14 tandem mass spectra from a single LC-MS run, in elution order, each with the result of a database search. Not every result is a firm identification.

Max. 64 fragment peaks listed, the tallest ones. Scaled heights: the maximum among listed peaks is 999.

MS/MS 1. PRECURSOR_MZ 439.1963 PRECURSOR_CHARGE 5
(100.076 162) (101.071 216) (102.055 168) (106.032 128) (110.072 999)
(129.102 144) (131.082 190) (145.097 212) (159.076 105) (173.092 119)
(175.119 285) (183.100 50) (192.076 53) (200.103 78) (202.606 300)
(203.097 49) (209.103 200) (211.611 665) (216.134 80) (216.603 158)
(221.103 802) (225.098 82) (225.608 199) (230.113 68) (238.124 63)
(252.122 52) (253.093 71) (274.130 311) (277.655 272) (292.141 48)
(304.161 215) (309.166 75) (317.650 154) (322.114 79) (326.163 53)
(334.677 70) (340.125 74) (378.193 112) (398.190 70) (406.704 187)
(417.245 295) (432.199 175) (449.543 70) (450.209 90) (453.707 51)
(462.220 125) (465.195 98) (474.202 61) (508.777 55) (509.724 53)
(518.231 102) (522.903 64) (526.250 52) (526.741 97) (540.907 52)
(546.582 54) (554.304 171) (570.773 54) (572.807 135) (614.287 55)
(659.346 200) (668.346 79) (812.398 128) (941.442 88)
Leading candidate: AHMGTASDH(+57.02)SAQEGSNHLER
Confidence in the match: 0.60
Lower-ranked matches: AHMGTASD(+57.02)HSAQEGSNHLER [0.05]
Annotation (top candidate):
imm Q 101.071
imm E 102.055
imm H 110.072
y1 175.119
b2 209.103
int. GTA 230.113
y4 2+ 277.655
y2 304.161
y5-NH3 2+ 326.163
y5 2+ 334.677
y6 2+ 378.193
y7-NH3 2+ 398.190
y7 2+ 406.704
y3 417.245
y8-H2O 2+ 462.220
y9-H2O 2+ 526.250
y9-NH3 2+ 526.741
y4 554.304
y10 2+ 570.773
y11 2+ 614.287
y5 668.346
y7 812.398
y8 941.442

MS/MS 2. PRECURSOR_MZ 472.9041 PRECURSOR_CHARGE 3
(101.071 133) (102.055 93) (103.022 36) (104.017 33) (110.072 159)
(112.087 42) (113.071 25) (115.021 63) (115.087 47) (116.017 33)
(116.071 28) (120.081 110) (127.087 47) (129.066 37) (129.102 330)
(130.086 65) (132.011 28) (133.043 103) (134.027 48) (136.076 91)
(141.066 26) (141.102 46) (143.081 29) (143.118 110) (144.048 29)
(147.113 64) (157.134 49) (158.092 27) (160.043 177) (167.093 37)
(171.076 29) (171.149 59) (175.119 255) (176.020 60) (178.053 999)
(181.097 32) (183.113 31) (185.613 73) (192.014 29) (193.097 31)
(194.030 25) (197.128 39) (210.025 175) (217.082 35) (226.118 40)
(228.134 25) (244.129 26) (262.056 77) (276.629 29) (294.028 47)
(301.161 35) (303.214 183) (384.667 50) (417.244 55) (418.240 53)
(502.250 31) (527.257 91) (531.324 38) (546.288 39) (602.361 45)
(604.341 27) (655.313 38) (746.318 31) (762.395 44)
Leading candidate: (+57.02)-RSPEQC(+57.02)AIDKR
Confidence in the match: 0.70
Annotation:
imm Q 101.071
imm E 102.055
imm R-NH3 112.087
imm C(cam) 133.043
y1-NH3 158.092
y1 175.119
b2 301.161
y2 303.214
y3 418.240
b4 527.257
y4 531.324
y5 602.361
b5 655.313
y6 762.395

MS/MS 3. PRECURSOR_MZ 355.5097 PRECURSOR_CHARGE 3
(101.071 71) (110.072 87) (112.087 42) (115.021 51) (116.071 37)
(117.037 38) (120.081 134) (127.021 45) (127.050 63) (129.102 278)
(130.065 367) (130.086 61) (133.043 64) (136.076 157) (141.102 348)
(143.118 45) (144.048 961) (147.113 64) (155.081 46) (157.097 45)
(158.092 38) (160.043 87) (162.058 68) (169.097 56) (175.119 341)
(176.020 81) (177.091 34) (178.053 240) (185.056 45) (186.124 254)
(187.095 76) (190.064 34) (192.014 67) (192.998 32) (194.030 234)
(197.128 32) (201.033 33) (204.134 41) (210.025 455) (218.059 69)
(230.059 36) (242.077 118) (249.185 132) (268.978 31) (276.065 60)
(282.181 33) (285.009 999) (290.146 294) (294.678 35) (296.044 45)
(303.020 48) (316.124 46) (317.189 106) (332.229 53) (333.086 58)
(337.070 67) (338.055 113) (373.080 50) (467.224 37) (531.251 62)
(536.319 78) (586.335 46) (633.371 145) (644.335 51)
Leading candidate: VGC(+57.02)DPGFK(+57.02)K
Confidence in the match: 0.40
Annotation:
imm F 120.081
a2 129.102
y1-NH3 130.086
imm C(cam) 133.043
y1 147.113
b2 157.097
y5 2+ 317.189
y2 332.229
y4 536.319
y5 633.371

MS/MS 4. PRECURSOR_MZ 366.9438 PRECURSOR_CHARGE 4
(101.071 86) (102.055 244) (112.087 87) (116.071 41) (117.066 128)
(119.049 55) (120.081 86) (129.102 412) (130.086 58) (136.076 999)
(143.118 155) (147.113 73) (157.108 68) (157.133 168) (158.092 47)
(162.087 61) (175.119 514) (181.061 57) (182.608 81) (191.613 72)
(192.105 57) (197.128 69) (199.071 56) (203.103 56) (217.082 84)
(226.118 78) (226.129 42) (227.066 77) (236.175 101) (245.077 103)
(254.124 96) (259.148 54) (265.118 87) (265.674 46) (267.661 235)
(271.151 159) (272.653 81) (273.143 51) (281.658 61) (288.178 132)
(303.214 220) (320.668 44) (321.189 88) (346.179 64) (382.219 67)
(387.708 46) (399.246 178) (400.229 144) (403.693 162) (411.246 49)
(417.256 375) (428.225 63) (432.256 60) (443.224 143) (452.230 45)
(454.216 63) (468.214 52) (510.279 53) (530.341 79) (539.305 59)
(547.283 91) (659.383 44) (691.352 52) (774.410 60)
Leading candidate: unidentified

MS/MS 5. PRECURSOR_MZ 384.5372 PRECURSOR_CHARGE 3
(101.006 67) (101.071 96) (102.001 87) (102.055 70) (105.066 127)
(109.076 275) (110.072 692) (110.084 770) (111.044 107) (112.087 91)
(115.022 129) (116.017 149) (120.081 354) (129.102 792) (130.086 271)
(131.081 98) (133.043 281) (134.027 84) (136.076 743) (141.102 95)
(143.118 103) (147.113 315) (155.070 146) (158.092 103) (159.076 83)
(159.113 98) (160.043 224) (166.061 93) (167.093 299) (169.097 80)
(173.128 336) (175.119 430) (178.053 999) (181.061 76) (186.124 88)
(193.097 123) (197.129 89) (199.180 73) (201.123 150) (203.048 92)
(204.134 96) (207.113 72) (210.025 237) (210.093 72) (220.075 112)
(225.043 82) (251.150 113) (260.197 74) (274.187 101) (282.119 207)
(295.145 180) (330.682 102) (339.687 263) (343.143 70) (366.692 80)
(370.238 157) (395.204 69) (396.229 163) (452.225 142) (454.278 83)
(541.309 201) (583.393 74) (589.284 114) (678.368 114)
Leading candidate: C(+57.02)SLLHSH(+57.02)IK
Confidence in the match: 0.75
Annotation:
imm H 110.072
y1-H2O 129.102
y1-NH3 130.086
a1 133.043
y1 147.113
a2 220.075
y2 260.197
y5-H2O 2+ 330.682
y5 2+ 339.687
b3-H2O 343.143
int. SH(+57.02)I 395.204
y6 2+ 396.229
y3 454.278
y4 541.309
y5 678.368

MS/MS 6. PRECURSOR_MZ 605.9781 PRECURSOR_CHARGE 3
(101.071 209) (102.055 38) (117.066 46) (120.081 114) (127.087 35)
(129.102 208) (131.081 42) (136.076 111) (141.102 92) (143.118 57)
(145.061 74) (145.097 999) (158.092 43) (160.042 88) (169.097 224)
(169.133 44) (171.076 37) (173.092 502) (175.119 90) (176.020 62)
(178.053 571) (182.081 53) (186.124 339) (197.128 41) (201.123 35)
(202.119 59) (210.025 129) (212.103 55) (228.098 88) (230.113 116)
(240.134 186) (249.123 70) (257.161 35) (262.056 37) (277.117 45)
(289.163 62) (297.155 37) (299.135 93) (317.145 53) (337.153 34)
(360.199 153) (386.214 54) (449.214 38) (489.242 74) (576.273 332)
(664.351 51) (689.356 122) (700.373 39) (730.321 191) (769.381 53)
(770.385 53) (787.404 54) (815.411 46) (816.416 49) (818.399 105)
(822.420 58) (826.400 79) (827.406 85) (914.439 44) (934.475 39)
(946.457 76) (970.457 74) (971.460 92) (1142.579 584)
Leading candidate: TAGSTAK(+57.02)PVQEISEAGGR
Confidence in the match: 0.75
Annotation:
imm Q 101.071
imm E 102.055
int. GS-CO 117.066
int. GS 145.061
a2 145.097
y1-NH3 158.092
int. PV-CO 169.133
b2 173.092
y1 175.119
int. PV 197.128
int. IS 201.123
a3 202.119
b3-H2O 212.103
b3 230.113
int. AK(+57.02) 257.161
y3 289.163
b4-H2O 299.135
b4 317.145
y4 360.199
y5 489.242
y6 576.273
b13 2+ 664.351
y7 689.356
y8 818.399
y16 2+ 822.420
y9 946.457
y11 1142.579

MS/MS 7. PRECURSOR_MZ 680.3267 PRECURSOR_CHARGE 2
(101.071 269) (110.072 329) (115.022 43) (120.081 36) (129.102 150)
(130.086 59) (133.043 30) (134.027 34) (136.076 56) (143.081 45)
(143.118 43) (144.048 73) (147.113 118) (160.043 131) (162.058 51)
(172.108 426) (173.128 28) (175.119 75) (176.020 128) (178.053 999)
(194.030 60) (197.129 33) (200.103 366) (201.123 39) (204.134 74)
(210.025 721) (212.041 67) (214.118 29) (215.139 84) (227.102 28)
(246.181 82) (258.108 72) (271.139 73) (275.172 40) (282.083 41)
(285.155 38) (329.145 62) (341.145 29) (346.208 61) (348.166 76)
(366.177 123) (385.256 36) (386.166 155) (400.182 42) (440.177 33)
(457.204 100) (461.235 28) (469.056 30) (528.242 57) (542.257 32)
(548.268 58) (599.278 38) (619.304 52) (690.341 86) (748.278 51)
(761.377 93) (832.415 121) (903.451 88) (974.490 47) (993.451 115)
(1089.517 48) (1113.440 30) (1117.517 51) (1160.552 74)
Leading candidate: (+57.02)-AAADAAAAAASDAAGK
Confidence in the match: 0.70
Annotation:
a1 101.071
y1-H2O 129.102
y1-NH3 130.086
y1 147.113
a2 172.108
b2 200.103
y2 204.134
int. AAA 214.118
int. AAD 258.108
b3 271.139
y3 275.172
int. AAAA 285.155
int. AADA 329.145
y4 346.208
b4 386.166
b5 457.204
y5 461.235
b6 528.242
y6 548.268
b7 599.278
y7 619.304
y8 690.341
y9 761.377
y10 832.415
y11 903.451
y12 974.490
y13 1089.517
y14 1160.552

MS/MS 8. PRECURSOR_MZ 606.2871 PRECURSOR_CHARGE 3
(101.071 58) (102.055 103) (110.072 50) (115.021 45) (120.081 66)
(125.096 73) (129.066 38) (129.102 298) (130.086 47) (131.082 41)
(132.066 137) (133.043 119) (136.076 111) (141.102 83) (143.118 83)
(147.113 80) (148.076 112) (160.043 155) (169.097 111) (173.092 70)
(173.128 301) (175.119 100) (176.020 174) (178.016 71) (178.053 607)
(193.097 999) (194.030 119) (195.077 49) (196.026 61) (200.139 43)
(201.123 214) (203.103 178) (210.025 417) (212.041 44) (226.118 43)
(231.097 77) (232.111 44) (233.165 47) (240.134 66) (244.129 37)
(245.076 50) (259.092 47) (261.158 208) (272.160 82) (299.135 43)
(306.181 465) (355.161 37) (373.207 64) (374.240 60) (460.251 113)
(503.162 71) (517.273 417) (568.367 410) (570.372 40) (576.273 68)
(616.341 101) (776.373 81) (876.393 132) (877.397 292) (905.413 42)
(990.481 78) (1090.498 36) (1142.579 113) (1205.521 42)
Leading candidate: SIATPAAN(+0.98)GGAEC(+57.02)VGPTSR
Confidence in the match: 0.98
Modifications: deamidation on N8 and carbamidomethylation on C13 | Molecular formula: C73H121N23O29S
Annotation:
imm E 102.055
imm C(cam) 133.043
a2 173.128
y1 175.119
b2 201.123
b3 272.160
b4 373.207
y4 460.251
y5 517.273
y6 616.341
y7 776.373
y8 905.413
y11 1090.498
y12 1205.521

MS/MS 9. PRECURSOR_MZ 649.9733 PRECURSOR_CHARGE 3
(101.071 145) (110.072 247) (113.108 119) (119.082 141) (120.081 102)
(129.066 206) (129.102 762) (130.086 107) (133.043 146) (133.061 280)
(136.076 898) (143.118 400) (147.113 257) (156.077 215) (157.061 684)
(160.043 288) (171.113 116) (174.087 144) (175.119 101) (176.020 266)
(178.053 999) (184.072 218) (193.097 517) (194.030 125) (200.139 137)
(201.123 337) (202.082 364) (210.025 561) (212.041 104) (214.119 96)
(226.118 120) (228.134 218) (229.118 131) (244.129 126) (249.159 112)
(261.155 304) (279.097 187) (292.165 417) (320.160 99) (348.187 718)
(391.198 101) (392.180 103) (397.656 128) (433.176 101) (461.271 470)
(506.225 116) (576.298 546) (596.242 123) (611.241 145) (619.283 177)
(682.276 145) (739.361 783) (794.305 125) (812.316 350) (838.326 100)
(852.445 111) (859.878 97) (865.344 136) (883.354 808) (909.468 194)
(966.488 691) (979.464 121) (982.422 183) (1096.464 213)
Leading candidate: (+57.02)-GSAGEHSEAVGGLYDISNK
Confidence in the match: 0.65
Annotation:
int. AG-CO 101.071
imm H 110.072
int. AG 129.066
y1-H2O 129.102
y1-NH3 130.086
imm Y 136.076
int. AV-CO 143.118
y1 147.113
int. AV 171.113
a2 174.087
b2-H2O 184.072
int. IS 201.123
b2 202.082
int. VGG 214.119
int. AVG 228.134
int. DI 229.118
y2-NH3 244.129
y2 261.155
int. YD 279.097
y3 348.187
int. GGLY 391.198
int. LYD 392.180
b8-H2O 2+ 397.656
b9-H2O 2+ 433.176
y4 461.271
y5 576.298
b6 596.242
y6 739.361
b8-H2O 794.305
b8 812.316
y7 852.445
b9-H2O 865.344
b9 883.354
y8 909.468
y9 966.488
b10 982.422
b12 1096.464

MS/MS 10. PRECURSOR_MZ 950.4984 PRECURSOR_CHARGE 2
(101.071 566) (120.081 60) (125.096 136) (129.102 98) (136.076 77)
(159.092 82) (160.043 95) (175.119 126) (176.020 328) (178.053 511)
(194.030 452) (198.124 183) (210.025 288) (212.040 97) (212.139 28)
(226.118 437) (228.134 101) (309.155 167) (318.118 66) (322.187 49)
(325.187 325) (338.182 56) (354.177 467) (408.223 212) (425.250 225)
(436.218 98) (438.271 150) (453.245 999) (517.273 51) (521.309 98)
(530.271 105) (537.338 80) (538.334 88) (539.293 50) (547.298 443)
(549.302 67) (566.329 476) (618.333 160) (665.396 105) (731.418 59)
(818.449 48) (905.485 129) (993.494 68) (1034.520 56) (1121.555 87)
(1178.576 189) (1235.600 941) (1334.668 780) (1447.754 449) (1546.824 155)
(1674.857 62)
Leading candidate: (+57.02)-APQVIVGGSESSLAPQFR
Confidence in the match: 0.65
Annotation:
a1 101.071
imm F 120.081
y1 175.119
a2 198.124
b2 226.118
int. QV 228.134
y2 322.187
int. PQV 325.187
b3 354.177
a4 425.250
b4-NH3 436.218
int. PQVI 438.271
b4 453.245
y4-NH3 530.271
int. PQVIV 537.338
a5 538.334
y4 547.298
b5-NH3 549.302
b5 566.329
y5 618.333
b6 665.396
y6 731.418
y7 818.449
y8 905.485
y9 1034.520
y10 1121.555
y11 1178.576
y12 1235.600
y13 1334.668
y14 1447.754
y15 1546.824

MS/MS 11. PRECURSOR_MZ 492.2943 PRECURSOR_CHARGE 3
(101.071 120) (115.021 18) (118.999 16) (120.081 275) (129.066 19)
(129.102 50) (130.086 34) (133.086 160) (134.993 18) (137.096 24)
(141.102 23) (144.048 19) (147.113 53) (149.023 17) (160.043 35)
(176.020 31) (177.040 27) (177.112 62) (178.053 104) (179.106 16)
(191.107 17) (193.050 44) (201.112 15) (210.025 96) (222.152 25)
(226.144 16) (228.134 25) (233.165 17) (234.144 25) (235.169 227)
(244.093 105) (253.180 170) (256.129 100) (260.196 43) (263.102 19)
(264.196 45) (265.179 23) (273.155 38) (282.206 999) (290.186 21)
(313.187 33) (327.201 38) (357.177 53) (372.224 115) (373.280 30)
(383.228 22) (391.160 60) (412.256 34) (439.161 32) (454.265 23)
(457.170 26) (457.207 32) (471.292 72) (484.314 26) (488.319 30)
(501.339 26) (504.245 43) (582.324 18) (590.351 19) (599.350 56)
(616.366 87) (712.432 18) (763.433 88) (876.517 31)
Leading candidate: (+57.02)-SKVVQLFDQLLK
Confidence in the match: 0.70
Lower-ranked matches: SK(+57.02)VVQLFDQLLK [0.05]
Annotation (top candidate):
imm Q 101.071
imm F 120.081
y1-H2O 129.102
y1-NH3 130.086
y1 147.113
b2-NH3 256.129
y2 260.196
b2 273.155
int. VVQ 327.201
int. DQL 357.177
b3 372.224
y3 373.280
int. FDQ 391.160
b4-NH3 454.265
b4 471.292
y4-NH3 484.314
y4 501.339
int. QLFD 504.245
b5-NH3 582.324
b5 599.350
y5 616.366
b6 712.432
y6 763.433
y7 876.517

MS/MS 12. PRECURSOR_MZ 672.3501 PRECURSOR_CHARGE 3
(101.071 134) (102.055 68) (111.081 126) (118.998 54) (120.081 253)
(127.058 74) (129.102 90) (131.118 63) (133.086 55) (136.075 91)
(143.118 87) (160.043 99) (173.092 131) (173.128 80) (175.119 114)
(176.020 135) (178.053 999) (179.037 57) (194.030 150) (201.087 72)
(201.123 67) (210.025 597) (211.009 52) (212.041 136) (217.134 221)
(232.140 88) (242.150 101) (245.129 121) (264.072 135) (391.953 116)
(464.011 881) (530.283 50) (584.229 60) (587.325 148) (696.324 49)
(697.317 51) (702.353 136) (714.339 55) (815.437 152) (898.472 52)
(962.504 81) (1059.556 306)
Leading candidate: AEGNASAILQPFLDNQIGR selected as M+1
Confidence in the match: 0.99
Modifications: none | Molecular formula: C87H140N26O29
Annotation:
imm Q 101.071
imm E 102.055
imm F 120.081
a2 173.092
y1 175.119
b2 201.087
y2 232.140
y9 2+ 530.283
b7-NH3 584.229
y5 587.325
b8-H2O 696.324
b8-NH3 697.317
y6 702.353
b8 714.339
y7 815.437
y17-H2O 2+ 898.472
y8 962.504
y9 1059.556

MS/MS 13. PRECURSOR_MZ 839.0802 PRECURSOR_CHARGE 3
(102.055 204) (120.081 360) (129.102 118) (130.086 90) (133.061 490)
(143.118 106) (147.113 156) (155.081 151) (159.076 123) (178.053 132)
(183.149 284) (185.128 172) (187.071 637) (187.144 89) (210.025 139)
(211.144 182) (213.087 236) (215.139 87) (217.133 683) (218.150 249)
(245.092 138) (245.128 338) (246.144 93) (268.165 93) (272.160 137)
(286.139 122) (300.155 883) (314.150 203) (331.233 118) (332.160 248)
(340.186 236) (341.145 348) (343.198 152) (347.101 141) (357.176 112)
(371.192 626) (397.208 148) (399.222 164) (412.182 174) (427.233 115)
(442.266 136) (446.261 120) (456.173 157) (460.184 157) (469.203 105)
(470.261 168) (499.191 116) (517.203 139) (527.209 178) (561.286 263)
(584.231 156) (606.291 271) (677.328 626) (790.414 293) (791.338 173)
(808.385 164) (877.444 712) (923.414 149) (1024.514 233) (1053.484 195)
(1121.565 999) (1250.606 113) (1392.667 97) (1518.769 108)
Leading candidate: GELAVDPDQAGPLEPFSIAC(+57.02)DIAK selected as M+2
Confidence in the match: 0.99
Modifications: carbamidomethylation on C20 | Molecular formula: C110H173N27O38S
Annotation:
imm E 102.055
imm F 120.081
y1-H2O 129.102
y1-NH3 130.086
y1 147.113
int. GP 155.081
a2 159.076
int. PL-CO 183.149
int. LA 185.128
b2 187.071
int. PL 211.144
int. DP 213.087
int. PF-CO 217.133
y2 218.150
int. PF 245.128
int. GPL 268.165
a3 272.160
int. AVD 286.139
b3 300.155
int. PFS-H2O 314.150
y3 331.233
int. PFS 332.160
int. PLE 340.186
int. PDQ 341.145
a4 343.198
int. AC(+57.02)D 347.101
b4 371.192
int. GPLE 397.208
int. LAVD 399.222
int. PDQA 412.182
a5 442.266
y4 446.261
int. DPDQ 456.173
int. IAC(+57.02)D 460.184
int. PDQAG 469.203
b5 470.261
y10 2+ 561.286
y5 606.291
y6 677.328
y7 790.414
y8 877.444
y9 1024.514
b11 1053.484
y10 1121.565
y11 1250.606
b14 1392.667

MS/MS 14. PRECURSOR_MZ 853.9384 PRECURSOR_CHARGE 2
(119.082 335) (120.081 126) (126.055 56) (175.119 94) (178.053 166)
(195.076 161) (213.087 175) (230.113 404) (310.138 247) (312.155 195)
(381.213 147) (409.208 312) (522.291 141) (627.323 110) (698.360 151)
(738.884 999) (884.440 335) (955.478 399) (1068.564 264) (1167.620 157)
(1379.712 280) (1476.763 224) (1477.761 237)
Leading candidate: TQPPDVLAWAAAYFR selected as M+1
Confidence in the match: 0.99
Modifications: none | Molecular formula: C81H116N20O21
Annotation:
imm F 120.081
y1 175.119
b2-NH3 213.087
b2 230.113
b3-NH3 310.138
int. PDV 312.155
int. PPDV 409.208
int. PPDVL 522.291
y5 627.323
y6 698.360
y13 2+ 738.884
y7 884.440
y8 955.478
y9 1068.564
y10 1167.620
y12 1379.712
y13 1476.763
y13 isotope 1477.761

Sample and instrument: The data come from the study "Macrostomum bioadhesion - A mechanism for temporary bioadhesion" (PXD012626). The sample under study is from Macrostomum lignano. Sample details: strain: DV1; material: adhesive footprints. Proteins were proteolysed with trypsin. The instrument was Q Exactive, and the fragmentation method was HCD.